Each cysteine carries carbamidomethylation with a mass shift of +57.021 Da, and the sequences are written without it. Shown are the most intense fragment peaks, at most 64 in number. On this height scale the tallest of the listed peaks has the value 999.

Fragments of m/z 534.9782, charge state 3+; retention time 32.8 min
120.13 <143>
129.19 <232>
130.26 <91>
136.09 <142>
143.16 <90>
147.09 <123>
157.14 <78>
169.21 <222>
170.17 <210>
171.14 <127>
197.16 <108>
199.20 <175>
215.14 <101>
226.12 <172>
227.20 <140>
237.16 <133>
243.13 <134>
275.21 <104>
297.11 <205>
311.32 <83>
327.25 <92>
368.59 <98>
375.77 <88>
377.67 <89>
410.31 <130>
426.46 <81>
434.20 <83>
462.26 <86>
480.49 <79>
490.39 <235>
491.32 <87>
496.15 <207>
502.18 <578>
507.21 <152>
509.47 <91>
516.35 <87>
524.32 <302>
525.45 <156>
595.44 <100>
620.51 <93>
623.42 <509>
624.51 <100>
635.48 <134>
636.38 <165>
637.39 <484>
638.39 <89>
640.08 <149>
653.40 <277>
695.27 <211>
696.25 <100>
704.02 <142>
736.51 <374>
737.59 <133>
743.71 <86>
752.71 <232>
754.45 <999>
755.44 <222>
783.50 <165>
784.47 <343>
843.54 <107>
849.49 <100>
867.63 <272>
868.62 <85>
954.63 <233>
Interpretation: VPQALNILTYTNKK - confident
Modified residues: none | Formula: C73H123N19O21 | Calculated monoisotopic mass: 1601.9141 Da | Error: -0.8 ppm | Backbone bonds with an ion: 11 of 13 | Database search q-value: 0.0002 | Source protein: Large ribosomal subunit protein uL22 (rplV, P57586) | Position in protein: 29-42 | Measured neutral mass: 1601.913 Da | Residues whose order the peaks leave open: A4-L5, T11-N12
Matched peaks: 754.45 [y(6)], 502.18 [y(13)+++], 623.42 [b(6)], 736.51 [b(7)], 653.40 [y(5)], 867.63 [y(7)], 490.39 [y(4)], 752.71 [y(13)++], 129.19 [y(1)-H2O], 169.21 [a(2)], 755.44 [y(6) M+1], 636.38 [y(5)-NH3], 640.08 [y(11)++], 704.02 [y(12)++], 136.09 [Y immonium], 737.59 [b(7) M+1], 147.09 [y(1)], 197.16 [b(2)], 275.21 [y(2)], 849.49 [b(8)], 624.51 [b(6) M+1], 595.44 [a(6) or y(10)-H2O++], 509.47 [b(5)], 868.62 [y(7) M+1]

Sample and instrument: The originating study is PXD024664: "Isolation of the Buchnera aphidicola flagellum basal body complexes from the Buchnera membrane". Source species: Buchnera aphidicola str. APS (Acyrthosiphon pisum). Tests a procedure to isolate flagellum basal body complexes from the membrane of the aphid endosymbiont Buchnera aphidicola. Samples were taken at five successive purification steps (lysate, pH 10, first spin, third spin, final pellet) and analysed by proteomics to follow the enrichment of flagellum-related proteins. Proteins were digested with trypsin. The peptides were measured on Orbitrap Fusion. MS2 resolution: low (0.5 m/z tolerance).